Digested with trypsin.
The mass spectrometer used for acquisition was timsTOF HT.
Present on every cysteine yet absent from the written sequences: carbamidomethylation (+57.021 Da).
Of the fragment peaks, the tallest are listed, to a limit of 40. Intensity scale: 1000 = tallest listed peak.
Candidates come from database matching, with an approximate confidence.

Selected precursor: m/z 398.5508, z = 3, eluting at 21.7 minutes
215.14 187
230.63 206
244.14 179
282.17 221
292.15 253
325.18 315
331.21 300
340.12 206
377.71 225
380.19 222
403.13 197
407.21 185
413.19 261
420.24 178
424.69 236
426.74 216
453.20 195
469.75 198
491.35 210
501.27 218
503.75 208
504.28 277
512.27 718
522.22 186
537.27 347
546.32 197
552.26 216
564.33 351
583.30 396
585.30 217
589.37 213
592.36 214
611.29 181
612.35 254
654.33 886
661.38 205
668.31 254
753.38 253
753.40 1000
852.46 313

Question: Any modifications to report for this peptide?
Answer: No, none.

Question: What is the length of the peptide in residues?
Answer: Length: 12 residues.

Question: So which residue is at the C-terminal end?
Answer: R, arginine.

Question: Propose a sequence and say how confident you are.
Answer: AVGNVVAHDGVR
Reliability: firm
Other contenders: none

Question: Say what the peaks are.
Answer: y7 = 753.40; y6 = 654.33; y10 2+ = 512.27; y5 = 583.30; y8 = 852.46; y3 = 331.21; y5 2+ = 292.15; b11-H2O 2+ = 501.27; y8 2+ = 426.74; y10-NH3 2+ = 503.75

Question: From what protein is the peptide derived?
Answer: Polymer-forming cytoskeletal protein (NEF87_004211, A0ABY6HZB1), residues 64 to 75.

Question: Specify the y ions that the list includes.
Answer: y3, y5, y6, y7, y8 and y10.

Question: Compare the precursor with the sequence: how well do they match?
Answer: With a calculated m/z of 398.5510, the error comes to -0.6 ppm.

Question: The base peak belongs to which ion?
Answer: m/z: 753.40 | Ion: y7 | Description: the last 7 residues (VAHDGVR), charge 1+